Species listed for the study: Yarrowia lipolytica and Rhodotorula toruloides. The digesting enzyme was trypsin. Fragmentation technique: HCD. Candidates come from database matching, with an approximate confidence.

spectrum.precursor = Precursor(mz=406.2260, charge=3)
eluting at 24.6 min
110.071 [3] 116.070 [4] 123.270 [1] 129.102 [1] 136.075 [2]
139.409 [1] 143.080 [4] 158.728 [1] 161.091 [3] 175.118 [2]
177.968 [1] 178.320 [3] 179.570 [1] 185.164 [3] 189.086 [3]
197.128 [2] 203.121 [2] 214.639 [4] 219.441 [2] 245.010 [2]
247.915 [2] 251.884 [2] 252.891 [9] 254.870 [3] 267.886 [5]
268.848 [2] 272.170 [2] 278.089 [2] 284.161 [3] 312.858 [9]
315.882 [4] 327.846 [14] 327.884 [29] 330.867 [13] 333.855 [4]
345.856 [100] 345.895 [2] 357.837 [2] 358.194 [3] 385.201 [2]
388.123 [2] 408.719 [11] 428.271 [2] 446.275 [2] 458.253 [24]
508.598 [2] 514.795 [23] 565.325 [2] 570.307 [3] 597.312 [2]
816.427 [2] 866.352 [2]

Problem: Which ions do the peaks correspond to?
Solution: {"y1": 175.118, "y2": 272.170, "y3": 428.271, "y3^2": 214.639, "y6^2": 358.194, "y7": 816.427, "y7^2": 408.719, "y8^2": 458.253, "y9^2": 514.795, "y10^2": 565.325, "b2": 189.086, "y5-NH3": 597.312, "b3-H2O": 284.161, "a2": 161.091}

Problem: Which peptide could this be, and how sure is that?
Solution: STLVTTADRPR
Est. probability: 99%

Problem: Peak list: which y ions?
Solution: y1, y2, y3, y6, y7, y8, y9 and y10.